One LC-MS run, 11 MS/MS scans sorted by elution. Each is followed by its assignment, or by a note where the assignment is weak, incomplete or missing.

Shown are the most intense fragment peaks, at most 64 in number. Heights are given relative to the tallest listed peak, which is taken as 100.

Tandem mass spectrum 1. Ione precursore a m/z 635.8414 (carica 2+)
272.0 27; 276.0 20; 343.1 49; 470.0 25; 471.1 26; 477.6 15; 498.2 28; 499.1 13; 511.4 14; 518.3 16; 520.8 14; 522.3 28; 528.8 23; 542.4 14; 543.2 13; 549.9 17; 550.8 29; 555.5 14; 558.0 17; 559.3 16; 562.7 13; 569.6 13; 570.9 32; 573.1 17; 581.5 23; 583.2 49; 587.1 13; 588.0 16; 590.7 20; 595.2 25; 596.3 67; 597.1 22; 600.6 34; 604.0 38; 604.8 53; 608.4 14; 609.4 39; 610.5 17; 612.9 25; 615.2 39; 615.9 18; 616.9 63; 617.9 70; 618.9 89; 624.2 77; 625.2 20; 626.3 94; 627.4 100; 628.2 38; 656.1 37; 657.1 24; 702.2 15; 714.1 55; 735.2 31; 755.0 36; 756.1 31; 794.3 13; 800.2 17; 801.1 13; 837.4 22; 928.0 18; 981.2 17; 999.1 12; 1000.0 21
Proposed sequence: TEATLVNAQAPR, 99%
Theoretical neutral mass: 1269.6677 Da; Error: +0.4 ppm; Backbone bonds with an ion: 6 of 11
Labelled peaks:
272.0	y2
343.1	y3
471.1	y4
656.1	y6
755.0	y7
520.8	y10++
615.2	b6
800.2	b8
498.2	b5-H2O

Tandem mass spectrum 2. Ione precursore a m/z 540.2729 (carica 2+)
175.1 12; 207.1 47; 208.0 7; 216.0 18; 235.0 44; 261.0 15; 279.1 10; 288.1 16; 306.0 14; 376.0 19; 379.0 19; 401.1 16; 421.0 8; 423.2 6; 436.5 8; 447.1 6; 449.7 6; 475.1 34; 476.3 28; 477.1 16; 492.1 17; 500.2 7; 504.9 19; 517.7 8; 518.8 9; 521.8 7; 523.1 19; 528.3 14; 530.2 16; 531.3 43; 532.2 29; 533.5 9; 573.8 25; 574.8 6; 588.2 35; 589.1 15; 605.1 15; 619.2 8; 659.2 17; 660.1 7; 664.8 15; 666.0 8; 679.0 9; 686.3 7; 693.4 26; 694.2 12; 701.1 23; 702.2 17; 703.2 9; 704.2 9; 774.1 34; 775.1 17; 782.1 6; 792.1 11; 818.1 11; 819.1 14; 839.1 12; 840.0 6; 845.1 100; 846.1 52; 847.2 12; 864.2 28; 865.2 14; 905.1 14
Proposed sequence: AYADEELIR, 99%
Theoretical neutral mass: 1078.5295 Da; Error: +1.6 ppm; Backbone bonds with an ion: 7 of 8
Labelled peaks:
175.1	y1
401.1	y3
530.2	y4
659.2	y5
774.1	y6
845.1	y7
423.2	y7++
235.0	b2
306.0	b3
421.0	b4
679.0	b6
792.1	b7
905.1	b8
207.1	a2
288.1	y2 or b3-H2O
531.3	precursor-H2O++
660.1	y5 iso1
775.1	y6 iso1
846.1	y7 iso1

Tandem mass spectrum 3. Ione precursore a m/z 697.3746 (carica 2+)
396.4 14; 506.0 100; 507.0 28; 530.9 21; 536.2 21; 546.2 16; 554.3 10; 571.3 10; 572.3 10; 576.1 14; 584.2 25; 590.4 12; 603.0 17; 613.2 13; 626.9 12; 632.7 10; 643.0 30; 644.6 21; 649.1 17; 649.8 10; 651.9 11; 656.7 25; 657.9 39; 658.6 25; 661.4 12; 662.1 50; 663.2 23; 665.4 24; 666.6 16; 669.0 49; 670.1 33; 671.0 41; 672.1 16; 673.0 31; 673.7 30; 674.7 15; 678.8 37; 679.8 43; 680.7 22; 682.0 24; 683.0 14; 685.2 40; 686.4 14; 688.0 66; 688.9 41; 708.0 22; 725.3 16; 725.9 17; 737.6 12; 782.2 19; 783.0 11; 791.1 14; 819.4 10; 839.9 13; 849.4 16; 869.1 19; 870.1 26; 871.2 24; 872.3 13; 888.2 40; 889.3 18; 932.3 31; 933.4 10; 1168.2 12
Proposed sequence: LILNASLYPDM[Oxidation]K, 90%
Theoretical neutral mass: 1392.7323 Da; Error: +1.7 ppm; Backbone bonds with an ion: 4 of 11
Labelled peaks:
506.0	y4
669.0	y5
782.2	y6
869.1	y7
725.3	b7
888.2	b8
584.2	y10++ or a6
688.0	precursor-H2O++
507.0	y4 iso1
783.0	y6 iso1
889.3	b8 iso1

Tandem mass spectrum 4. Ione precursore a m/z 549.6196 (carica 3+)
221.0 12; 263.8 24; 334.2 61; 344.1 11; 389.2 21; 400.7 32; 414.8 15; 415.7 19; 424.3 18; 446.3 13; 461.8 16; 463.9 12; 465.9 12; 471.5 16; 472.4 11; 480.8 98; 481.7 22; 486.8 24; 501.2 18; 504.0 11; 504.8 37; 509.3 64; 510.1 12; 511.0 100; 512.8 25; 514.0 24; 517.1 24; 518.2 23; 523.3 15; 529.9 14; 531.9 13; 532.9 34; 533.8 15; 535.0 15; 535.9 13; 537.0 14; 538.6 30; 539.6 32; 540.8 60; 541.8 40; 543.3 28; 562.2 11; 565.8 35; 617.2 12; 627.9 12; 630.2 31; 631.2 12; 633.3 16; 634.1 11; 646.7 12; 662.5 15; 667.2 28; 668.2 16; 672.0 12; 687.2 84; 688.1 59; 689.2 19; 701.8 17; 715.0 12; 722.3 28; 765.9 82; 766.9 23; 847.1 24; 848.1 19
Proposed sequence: QEM[Oxidation]ELSLIGLQNAGK, 90%
Theoretical neutral mass: 1645.8345 Da; Error: +1.5 ppm; Backbone bonds with an ion: 6 of 14
Labelled peaks:
389.2	y4
517.1	y5
630.2	y6
687.2	y7
344.1	y7++
400.7	y8++
424.3	b7++
480.8	b8++
509.3	b9++
565.8	b10++
722.3	b13++
631.2	y6 iso1

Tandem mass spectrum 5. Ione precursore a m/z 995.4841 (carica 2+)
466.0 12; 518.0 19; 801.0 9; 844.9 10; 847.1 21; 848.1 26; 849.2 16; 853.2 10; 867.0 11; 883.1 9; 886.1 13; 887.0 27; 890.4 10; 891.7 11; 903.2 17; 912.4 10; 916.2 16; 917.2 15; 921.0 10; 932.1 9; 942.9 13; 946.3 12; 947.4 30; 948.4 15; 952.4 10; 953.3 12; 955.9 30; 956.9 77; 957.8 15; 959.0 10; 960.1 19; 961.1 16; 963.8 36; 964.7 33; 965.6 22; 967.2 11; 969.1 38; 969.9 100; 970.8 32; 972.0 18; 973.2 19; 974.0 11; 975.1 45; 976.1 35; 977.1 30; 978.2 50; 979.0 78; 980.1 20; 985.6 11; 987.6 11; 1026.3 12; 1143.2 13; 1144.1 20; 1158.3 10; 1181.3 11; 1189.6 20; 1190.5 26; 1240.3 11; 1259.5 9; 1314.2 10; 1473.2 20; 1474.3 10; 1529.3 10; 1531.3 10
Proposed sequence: AM[Oxidation]QDPEIQTILTDPVM[Oxidation]R, 45%
Labelled peaks:
518.0	y4
847.1	y7
960.1	y8
1189.6	y10
801.0	b7
1143.2	b10

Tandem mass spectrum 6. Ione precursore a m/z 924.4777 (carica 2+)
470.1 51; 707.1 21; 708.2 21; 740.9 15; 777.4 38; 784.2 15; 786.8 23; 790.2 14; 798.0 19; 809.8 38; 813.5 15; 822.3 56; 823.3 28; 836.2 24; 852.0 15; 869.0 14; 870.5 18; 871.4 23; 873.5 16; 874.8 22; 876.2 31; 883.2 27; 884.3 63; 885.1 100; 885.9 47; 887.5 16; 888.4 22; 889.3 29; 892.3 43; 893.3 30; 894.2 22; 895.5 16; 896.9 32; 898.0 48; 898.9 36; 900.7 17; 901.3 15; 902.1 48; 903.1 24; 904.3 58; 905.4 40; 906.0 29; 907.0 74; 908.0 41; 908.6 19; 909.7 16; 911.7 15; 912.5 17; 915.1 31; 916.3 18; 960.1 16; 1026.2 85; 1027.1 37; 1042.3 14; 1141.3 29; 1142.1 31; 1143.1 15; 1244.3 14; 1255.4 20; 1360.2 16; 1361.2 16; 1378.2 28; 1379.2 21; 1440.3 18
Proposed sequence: FFIGELDPSASTIPEPK, 90%
Theoretical neutral mass: 1846.9353 Da; Error: +3.0 ppm; Backbone bonds with an ion: 5 of 16
Labelled peaks:
470.1	y4
1026.2	y10
1141.3	y11
1440.3	y14
777.4	y15++
707.1	b6
822.3	b7
901.3	b8-H2O
915.1	precursor-H2O++
823.3	b7 iso1
1027.1	y10 iso1

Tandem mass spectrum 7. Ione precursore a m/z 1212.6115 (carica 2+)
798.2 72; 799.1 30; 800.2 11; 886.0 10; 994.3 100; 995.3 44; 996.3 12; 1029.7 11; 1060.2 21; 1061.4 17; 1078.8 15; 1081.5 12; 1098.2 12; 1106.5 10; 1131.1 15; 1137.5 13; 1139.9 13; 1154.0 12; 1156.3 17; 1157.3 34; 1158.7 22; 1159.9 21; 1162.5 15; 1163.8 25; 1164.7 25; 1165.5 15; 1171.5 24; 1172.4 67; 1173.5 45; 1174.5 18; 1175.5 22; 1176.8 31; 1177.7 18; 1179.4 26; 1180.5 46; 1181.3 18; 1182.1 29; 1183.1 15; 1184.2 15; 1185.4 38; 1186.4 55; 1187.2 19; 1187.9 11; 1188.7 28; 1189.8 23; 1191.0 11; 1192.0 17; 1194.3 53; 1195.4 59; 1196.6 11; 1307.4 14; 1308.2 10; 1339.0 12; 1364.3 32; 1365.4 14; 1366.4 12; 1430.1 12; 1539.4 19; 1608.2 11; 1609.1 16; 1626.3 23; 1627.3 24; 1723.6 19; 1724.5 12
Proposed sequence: GYM[Oxidation]VSFGQSSGTPDPVPLSAIAVK, 90%
Theoretical neutral mass: 2423.2043 Da; Error: +1.7 ppm; Backbone bonds with an ion: 5 of 23
Labelled peaks:
798.2	y8
994.3	y10
1307.4	y13
1364.3	y14
886.0	b8
1060.2	b10
1626.3	b16
1723.6	y18 or b17
799.1	y8 iso1
995.3	y10 iso1
1061.4	b10 iso1
1365.4	y14 iso1
1627.3	b16 iso1

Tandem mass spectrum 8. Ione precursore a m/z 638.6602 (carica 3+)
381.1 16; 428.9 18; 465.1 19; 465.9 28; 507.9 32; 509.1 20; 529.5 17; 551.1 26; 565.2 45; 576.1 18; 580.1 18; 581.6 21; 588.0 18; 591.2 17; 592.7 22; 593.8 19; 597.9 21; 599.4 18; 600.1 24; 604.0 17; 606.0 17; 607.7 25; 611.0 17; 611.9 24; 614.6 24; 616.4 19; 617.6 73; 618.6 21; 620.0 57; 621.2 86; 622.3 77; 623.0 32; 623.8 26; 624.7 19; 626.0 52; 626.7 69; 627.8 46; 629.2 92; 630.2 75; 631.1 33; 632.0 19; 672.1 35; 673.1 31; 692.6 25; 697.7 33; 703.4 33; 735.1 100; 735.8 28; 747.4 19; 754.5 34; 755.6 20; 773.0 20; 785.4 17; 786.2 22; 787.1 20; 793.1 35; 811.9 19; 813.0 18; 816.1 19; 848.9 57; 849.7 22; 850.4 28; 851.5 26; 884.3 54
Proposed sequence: YQIGPEQIEALYQYAK, 90%
Theoretical neutral mass: 1912.9571 Da; Error: +0.9 ppm; Backbone bonds with an ion: 7 of 15
Labelled peaks:
381.1	y3
672.1	y5
785.4	y6
811.9	y14++
565.2	b10++
703.4	b12++
848.9	b14++
884.3	b15++

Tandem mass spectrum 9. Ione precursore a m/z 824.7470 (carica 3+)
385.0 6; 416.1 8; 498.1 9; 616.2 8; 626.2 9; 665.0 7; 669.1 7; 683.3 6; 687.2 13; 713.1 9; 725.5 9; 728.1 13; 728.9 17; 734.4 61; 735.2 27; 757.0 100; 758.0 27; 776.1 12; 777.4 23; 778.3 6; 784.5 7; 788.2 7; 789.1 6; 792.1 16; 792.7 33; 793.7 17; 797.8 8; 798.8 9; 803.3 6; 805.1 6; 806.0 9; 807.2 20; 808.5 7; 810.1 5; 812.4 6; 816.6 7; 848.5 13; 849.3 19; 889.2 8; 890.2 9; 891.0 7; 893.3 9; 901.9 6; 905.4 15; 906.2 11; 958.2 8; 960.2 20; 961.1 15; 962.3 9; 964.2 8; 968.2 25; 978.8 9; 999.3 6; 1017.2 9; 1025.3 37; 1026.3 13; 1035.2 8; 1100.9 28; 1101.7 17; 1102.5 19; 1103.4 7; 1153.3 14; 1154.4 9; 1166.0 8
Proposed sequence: AAEPFFLLAGPNVIESEDHIM[Oxidation]R, 90%
Theoretical neutral mass: 2471.2155 Da; Error: +1.5 ppm; Backbone bonds with an ion: 9 of 21
Labelled peaks:
687.2	y5
728.1	y12++
757.0	y13++
792.7	y14++
905.4	y16++
978.8	y17++
1100.9	y19++
734.4	y19+++
777.4	y20+++
776.1	b7
889.2	b8
960.2	b9
1017.2	b10
893.3	b17++
669.1	y5-H2O
498.1	b5-H2O
999.3	b10-H2O
961.1	b9 iso1

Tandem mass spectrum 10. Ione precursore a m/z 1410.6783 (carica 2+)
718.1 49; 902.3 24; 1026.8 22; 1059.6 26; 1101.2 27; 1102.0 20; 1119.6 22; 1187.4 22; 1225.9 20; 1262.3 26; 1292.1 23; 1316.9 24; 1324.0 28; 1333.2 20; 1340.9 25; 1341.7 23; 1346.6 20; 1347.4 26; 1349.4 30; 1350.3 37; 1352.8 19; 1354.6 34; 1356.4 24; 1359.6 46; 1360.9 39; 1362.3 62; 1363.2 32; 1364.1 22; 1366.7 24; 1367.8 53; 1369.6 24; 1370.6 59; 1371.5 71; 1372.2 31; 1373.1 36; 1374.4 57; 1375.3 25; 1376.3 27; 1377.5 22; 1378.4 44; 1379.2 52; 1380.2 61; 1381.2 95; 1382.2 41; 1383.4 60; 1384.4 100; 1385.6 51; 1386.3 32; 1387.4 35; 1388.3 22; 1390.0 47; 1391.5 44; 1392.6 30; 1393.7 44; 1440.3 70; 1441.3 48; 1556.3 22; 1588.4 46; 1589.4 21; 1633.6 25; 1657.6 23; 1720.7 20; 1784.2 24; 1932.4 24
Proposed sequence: DSNLM[Oxidation]AQLFQTDPELAQAISGGDLNR, 60%
Labelled peaks:
718.1	y7
902.3	y9
1101.2	y11
1440.3	y14
1352.8	y25++
1380.2	b12
1362.3	b12-H2O
1588.4	b14-H2O
1102.0	y11 iso1
1363.2	b12-H2O iso1
1441.3	y14 iso1

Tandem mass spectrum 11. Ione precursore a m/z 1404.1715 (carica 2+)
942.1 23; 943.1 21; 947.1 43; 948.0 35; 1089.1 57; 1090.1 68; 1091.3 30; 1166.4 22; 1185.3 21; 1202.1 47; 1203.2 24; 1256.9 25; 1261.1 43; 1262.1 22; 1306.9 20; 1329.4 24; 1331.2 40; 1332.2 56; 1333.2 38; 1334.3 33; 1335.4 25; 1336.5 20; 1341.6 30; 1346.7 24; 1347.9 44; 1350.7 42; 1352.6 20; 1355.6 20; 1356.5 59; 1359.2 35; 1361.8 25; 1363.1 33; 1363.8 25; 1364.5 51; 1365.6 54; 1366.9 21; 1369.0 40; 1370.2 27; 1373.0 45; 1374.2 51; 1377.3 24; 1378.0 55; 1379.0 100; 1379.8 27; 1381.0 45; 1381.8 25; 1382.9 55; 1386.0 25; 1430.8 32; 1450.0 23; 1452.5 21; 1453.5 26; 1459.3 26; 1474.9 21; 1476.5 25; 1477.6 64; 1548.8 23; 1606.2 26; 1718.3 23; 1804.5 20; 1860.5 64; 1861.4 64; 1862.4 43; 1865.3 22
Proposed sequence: IGVSSFSGPDGPFEVEIFDSTETYVK, 90%
Theoretical neutral mass: 2806.3225 Da; Error: +2.1 ppm; Backbone bonds with an ion: 6 of 25
Labelled peaks:
942.1	y8
1089.1	y9
1202.1	y10
1331.2	y11
1860.5	y16
947.1	b10
1377.3	b14
1476.5	b15
1203.2	y10 iso1
1861.4	y16 iso1

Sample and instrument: The proteins underwent trypsin digestion. The fragments were produced by CID. Fragment m/z values are accurate only to about 0.5.